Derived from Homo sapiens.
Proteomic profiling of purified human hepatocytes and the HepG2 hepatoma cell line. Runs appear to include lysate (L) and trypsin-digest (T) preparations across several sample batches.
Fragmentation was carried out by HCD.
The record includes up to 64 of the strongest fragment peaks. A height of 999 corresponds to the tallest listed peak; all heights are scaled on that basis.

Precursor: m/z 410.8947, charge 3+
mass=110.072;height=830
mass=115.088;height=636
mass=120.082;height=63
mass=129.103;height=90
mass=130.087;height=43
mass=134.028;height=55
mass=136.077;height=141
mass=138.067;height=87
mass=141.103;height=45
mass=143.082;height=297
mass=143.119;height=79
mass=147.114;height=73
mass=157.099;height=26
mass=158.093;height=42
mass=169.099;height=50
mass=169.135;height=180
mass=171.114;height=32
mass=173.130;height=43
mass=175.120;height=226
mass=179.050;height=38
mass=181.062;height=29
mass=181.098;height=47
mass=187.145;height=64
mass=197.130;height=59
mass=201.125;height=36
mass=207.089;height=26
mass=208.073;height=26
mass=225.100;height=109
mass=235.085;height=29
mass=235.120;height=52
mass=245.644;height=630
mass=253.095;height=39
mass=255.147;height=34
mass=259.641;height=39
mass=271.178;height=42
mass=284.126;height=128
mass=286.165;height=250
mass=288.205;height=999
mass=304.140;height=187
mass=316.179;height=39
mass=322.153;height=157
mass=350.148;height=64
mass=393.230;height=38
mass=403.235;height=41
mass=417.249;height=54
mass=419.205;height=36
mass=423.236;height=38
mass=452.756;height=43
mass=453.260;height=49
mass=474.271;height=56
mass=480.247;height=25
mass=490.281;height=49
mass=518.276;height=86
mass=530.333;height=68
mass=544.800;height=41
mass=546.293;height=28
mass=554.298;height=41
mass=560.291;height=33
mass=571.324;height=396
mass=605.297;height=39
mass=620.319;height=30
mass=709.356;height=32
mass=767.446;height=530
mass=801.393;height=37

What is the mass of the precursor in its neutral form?
The neutral mass is 1229.662 Da, from (m/z − 1.00728) × 3.

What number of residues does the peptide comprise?
Peptide length = 12 residues.

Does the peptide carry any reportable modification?
Negative.

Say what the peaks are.
y1 +R 175.120
y2 +L 288.205
y3 +D 403.235
y4 +A 474.271
y5 +P 571.324
y5++ 286.165
y7 +PV 767.446
y8++ +H 452.756
y10++ +PS 544.800
b2 +AA 143.082
y1-NH3 158.093
y2-NH3 271.178
y5-NH3 554.298
a2 115.088
internal-AP-CO 141.103
internal-AP 169.099
internal-PV-CO 169.135
internal-PV 197.130
internal-SH-H2O 207.089
internal-SH 225.100
internal-HP 235.120
internal-PAD 284.126
internal-PSH-H2O 304.140
internal-PSH 322.153
internal-PSHP 419.205
internal-PVPAD 480.247
internal-PSHPV 518.276
immonium H 110.072
y8++ 13C 453.260

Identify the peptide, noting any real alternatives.
AAPSHPVPADLR (99%)

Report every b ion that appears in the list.
b2.

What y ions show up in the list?
y1, y2, y3, y4, y5, y7, y8 and y10.

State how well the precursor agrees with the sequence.
The m/z calculates to 410.8912, so the error is +8.6 ppm.